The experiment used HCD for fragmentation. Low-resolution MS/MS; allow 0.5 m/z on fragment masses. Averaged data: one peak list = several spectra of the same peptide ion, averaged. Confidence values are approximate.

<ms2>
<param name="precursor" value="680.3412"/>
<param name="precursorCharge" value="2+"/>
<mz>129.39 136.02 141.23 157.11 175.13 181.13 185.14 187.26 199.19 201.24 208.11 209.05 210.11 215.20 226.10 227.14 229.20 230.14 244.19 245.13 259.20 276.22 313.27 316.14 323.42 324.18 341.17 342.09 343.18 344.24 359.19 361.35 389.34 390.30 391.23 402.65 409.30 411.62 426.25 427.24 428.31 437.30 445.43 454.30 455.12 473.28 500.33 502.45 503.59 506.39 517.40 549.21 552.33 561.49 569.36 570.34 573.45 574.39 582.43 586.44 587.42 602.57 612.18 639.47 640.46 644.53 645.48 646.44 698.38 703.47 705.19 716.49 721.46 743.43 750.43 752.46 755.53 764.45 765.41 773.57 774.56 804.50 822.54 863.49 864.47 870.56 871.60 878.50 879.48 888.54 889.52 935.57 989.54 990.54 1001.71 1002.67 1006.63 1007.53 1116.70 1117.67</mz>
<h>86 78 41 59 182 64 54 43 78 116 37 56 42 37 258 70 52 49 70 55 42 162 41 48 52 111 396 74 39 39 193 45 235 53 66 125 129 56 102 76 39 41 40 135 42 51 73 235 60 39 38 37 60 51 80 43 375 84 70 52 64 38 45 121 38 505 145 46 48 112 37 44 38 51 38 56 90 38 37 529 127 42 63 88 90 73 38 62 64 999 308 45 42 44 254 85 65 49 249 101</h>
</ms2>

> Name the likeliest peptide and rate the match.
ENDLDEAALLTR (prob. 0.99)

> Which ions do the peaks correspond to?
175.13: y1
226.10: b2-H2O
244.19: b2
259.20: y2-NH3
276.22: y2
341.17: b3-H2O
359.19: b3
389.34: y3
390.30: y3 M+1
454.30: b4-H2O
455.12: b4-H2O M+1
502.45: y4
503.59: y4 M+1
569.36: b5-H2O
573.45: y5
574.39: y5 M+1
587.42: b5
644.53: y6
645.48: y6 M+1
698.38: b6-H2O
716.49: b6
755.53: y7-H2O
773.57: y7
774.56: y7 M+1
870.56: y8-H2O
888.54: y8
889.52: y8 M+1
1001.71: y9
1002.67: y9 M+1
1116.70: y10
1117.67: y10 M+1

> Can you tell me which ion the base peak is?
That's y8 at m/z 888.54, in other words the last 8 residues (DEAALLTR), charge 1+.

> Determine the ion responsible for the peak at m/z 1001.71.
The peak at m/z 1001.71 is the ion y9, which here means the last 9 residues (LDEAALLTR), charge 1+.

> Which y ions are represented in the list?
y1, y2, y3, y4, y5, y6, y7, y8, y9 and y10.

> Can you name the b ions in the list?
b2, b3, b5 and b6.